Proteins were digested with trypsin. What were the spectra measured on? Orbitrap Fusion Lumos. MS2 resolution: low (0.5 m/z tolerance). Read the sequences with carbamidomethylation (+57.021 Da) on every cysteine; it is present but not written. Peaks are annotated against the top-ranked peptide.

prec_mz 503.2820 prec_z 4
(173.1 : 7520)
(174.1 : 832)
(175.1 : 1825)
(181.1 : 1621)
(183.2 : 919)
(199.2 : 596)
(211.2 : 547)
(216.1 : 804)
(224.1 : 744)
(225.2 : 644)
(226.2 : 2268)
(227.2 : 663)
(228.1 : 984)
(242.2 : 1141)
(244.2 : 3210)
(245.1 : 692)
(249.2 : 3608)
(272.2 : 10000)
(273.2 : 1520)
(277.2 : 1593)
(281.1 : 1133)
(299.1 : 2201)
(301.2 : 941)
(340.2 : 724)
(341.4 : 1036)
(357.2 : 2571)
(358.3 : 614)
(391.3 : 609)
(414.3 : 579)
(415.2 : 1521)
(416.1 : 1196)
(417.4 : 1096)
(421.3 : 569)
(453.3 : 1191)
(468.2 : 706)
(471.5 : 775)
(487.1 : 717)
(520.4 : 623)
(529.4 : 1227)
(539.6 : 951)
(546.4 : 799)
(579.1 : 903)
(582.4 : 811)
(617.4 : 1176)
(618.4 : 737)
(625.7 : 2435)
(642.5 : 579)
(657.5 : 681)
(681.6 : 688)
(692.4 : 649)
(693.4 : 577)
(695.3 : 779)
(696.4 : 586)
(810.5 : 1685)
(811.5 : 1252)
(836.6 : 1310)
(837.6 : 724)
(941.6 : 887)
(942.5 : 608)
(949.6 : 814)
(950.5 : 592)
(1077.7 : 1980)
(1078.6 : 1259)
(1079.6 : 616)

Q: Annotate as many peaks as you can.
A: 173.1 y2 | 249.2 a2 | 625.7 y11^2 | 810.5 y14^2 | 277.2 b2 | 529.4 y5 | 417.4 y11^3 | 301.2 y3 | 579.1 y15^3 | 582.4 b10-H2O^2 | 692.4 y6 | 520.4 b4 | 391.3 b3 | 414.3 y4

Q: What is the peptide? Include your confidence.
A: YLNEIKPPIIHYDLKPG
Probability correct: 0.99

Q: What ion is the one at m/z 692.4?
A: The m/z 692.4 peak is y6, meaning the last 6 residues (YDLKPG), charge 1+.